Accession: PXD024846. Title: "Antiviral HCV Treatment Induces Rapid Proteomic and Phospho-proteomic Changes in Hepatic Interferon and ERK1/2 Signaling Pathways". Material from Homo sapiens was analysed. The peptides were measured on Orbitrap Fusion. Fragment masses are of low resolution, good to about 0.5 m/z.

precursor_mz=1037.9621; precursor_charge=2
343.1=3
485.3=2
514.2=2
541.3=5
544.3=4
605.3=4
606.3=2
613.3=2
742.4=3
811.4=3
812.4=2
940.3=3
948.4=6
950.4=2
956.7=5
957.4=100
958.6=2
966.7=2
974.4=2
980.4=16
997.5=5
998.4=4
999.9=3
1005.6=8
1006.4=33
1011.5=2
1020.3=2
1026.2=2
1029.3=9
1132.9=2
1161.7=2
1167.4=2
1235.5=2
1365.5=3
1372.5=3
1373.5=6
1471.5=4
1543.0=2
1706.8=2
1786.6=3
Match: no reliable match